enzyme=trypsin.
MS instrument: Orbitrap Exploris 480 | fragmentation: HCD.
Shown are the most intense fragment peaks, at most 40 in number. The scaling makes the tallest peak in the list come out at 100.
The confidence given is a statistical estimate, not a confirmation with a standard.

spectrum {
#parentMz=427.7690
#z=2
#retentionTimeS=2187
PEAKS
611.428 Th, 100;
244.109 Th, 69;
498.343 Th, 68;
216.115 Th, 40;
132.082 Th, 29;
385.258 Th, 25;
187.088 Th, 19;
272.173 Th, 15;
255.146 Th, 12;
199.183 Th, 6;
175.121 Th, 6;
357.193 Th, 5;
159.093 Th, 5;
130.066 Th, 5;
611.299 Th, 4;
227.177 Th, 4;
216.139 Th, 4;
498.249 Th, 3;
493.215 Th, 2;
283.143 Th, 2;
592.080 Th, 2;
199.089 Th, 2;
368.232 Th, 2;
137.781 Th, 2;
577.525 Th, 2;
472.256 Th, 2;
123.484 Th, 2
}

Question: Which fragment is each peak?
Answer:
mz,ion
159.093,Imm-W
175.121,y1+
199.183,int(LL-CO)
216.115,a2+
227.177,int(LL)
244.109,b2+
255.146,y2-NH3+
272.173,y2+
357.193,b3+
368.232,y3-NH3+
385.258,y3+
498.343,y4+
611.428,y5+

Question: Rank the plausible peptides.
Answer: GWLLLPR (99%)

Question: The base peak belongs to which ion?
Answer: m/z 611.428 = y5+; the last 5 residues (LLLPR), charge 1+.

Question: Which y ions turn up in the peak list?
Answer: y1, y2, y3, y4 and y5.

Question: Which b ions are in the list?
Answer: b2 and b3.

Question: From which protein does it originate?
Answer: Rossmann fold nucleotide-binding protein (C3Y92_14410, A0A4P6HMD9, Solidesulfovibrio carbinolicus), residues 150 to 156.